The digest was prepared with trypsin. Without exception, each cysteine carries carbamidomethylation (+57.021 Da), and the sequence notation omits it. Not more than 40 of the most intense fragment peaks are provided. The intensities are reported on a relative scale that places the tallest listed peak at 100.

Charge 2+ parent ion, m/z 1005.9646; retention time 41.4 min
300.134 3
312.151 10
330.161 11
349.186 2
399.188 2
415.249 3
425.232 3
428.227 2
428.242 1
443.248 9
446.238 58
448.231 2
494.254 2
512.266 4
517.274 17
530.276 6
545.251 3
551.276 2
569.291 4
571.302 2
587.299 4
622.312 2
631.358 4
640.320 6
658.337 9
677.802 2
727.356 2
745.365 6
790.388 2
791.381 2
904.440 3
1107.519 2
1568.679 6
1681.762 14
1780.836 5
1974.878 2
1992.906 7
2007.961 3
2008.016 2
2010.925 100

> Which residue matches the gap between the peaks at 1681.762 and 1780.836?
Between the peaks lies a gap of 99.074, matching valine (V), for which the residue mass is 99.068.

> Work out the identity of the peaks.
300.134 (APM internal) | 312.151 (b3-H2O) | 330.161 (b3) | 349.186 (y3) | 415.249 (a4) | 425.232 (b4-H2O) | 428.227 (y4-H2O) | 443.248 (b4) | 446.238 (y4) | 512.266 (b5-H2O) | 517.274 (y5) | 530.276 (b5) | 545.251 (y10-NH3++) | 569.291 (b6-H2O) | 587.299 (b6) | 640.320 (b7-H2O) | 658.337 (b7) | 727.356 (b8-H2O) | 745.365 (b8) | 790.388 (y7) | 904.440 (y8) | 1107.519 (b11) | 1568.679 (y15) | 1681.762 (y16) | 1780.836 (y17) | 2010.925 (prec)

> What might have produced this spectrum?
ETVISGASCTTNCLAPMAK, 99%

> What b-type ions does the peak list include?
b3, b4, b5, b6, b7, b8 and b11.

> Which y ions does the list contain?
y3, y4, y5, y7, y8, y15, y16 and y17.

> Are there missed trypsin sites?
The peptide contains none.